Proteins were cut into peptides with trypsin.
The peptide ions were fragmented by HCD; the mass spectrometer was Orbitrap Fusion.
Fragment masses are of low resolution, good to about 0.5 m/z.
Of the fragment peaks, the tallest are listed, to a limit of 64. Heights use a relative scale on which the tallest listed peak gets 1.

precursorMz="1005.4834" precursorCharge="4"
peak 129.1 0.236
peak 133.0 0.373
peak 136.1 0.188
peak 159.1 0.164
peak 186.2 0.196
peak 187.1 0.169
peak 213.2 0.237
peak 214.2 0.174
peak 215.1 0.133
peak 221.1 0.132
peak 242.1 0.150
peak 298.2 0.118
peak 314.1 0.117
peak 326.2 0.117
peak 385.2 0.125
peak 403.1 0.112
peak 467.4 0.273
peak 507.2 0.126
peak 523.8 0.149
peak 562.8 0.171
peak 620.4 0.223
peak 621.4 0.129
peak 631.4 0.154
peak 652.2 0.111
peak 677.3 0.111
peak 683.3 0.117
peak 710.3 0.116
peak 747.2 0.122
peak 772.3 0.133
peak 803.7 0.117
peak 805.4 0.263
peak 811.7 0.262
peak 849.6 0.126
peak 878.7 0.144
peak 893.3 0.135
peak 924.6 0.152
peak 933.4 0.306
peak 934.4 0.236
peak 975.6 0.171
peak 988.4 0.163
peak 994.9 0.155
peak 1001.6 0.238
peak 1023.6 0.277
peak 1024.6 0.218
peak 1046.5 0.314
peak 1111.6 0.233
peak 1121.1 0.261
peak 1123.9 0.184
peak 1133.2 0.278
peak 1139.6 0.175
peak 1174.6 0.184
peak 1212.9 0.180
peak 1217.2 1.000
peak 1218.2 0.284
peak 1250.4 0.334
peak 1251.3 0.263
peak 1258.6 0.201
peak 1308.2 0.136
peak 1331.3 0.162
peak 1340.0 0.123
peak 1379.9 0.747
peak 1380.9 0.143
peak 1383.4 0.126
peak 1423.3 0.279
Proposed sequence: HLQQLGQQIQSPDLPAWEDNVGEWIEEMKEEWR
Estimated probability: 0.99
Mods: none
Formula: C178H264N48O57S
Mass error: +2.2 ppm
Explained intensity: 42%
Backbone bonds with an ion: 14 of 32
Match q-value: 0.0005
Fragment ions:
mz,ion
1217.2,y19(2+)
1379.9,y22(2+)
1046.5,b9
933.4,b8
1423.3,y23(2+)
1133.2,y17(2+)
467.4,b8(2+)
805.4,b7
811.7,y12(2+) or y19(3+)
620.4,b5
1174.6,b10
975.6,y15(2+)
159.1,W immonium
1331.3,y21(2+)
631.4,b11(2+)
523.8,b9(2+)
507.2,b4
849.6,y20(3+)
747.2,y5
403.1,b7(2+)
677.3,b6